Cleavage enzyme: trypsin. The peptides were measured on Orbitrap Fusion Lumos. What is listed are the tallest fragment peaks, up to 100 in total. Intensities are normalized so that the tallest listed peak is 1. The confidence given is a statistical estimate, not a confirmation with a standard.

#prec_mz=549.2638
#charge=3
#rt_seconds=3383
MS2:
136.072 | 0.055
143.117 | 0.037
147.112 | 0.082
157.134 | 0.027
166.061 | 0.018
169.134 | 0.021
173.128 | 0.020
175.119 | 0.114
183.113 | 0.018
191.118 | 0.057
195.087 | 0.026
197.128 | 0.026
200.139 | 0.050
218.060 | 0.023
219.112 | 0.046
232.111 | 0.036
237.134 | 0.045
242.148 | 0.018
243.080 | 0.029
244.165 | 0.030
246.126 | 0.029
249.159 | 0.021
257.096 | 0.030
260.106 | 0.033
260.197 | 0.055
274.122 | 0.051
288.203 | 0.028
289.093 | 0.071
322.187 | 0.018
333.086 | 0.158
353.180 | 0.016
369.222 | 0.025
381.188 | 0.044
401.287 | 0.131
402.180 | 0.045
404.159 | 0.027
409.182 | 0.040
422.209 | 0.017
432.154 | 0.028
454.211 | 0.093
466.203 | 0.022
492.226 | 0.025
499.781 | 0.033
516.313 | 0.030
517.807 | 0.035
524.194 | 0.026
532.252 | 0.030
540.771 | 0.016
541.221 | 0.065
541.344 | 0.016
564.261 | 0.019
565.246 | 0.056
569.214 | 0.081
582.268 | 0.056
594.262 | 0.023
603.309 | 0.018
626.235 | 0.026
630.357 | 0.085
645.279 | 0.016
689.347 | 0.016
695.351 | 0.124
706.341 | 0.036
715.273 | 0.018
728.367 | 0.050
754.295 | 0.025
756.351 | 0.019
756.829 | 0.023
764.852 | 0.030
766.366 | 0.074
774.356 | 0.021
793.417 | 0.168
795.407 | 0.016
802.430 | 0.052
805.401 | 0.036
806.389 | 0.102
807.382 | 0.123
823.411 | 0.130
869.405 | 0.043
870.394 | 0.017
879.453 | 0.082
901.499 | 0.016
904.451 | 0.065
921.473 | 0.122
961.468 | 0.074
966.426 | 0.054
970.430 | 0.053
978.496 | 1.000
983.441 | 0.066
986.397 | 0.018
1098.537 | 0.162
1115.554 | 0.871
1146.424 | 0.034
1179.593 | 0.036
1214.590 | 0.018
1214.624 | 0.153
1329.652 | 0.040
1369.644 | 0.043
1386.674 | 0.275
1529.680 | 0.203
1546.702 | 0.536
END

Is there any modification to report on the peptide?
Yes, this peptide has carbamidomethylation on C2.

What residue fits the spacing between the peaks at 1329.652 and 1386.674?
They sit 57.022 apart, and that matches glycine (G) (residue mass 57.021).

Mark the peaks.
y1	175.119
y2	288.203
y3	401.287
y4	516.313
y5	630.357
y6	793.417
y7	921.473
y8	978.496
y9	1115.554
y10	1214.624
y11	1329.652
y12	1386.674
y13	1546.702
b2	260.106
b4	432.154
y7-17	904.451
y8-17	961.468
y9-17	1098.537
y12-17	1369.644
y13-17	1529.680
y13-18(2+)	764.852
a2	232.111
a4	404.159
int(HG)	195.087
int(C(cam)G)	218.060
int(VH)	237.134
int(C(cam)GD)	333.086
int(GDVH)	409.182

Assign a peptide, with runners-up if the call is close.
VC(cam)GDVHGQYNDLLR 0.99

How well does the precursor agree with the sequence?
The theoretical m/z is 549.2632, which gives an error of +1.1 ppm.